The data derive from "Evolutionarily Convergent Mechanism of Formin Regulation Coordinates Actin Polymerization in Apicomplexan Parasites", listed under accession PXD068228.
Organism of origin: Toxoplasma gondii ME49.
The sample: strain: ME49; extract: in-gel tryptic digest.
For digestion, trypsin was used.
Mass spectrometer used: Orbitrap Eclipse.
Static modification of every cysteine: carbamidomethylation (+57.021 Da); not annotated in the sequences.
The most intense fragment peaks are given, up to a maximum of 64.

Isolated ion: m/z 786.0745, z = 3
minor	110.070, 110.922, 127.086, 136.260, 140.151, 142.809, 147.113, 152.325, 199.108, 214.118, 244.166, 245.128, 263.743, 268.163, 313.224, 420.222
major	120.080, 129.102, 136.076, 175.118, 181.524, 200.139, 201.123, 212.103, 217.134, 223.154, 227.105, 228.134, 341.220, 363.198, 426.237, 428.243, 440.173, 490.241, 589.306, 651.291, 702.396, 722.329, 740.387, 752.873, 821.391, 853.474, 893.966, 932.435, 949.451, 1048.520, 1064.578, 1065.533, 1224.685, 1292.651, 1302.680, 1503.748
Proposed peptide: NLLSPSGALPNPFVQVACAGTSR (confidence 0.99)
Error: +0.5 ppm | Explained intensity: 60% | Protein's organism: Toxoplasma gondii | Precursor neutral mass: 2355.202 Da | Residues whose order the peaks leave open: N1-L2, P5-A8, P10-N11, P12-F13, C18-A19, T21-S22
Peak labels: [(722.33, "y7"), (949.45, "y9"), (1048.52, "y10"), (341.22, "b3"), (228.13, "b2"), (821.39, "y8"), (212.10, "int(PN)"), (120.08, "imm(F)"), (1503.75, "y14"), (651.29, "y6"), (200.14, "a2"), (1292.65, "y12"), (201.12, "int(LS)"), (1064.58, "b11"), (426.24, "int(PSGAL)"), (363.20, "y3"), (853.47, "b9"), (740.39, "b8"), (932.44, "y9-NH3"), (428.24, "b4"), (175.12, "y1"), (420.22, "y4"), (313.22, "a3"), (245.13, "y2-NH3")]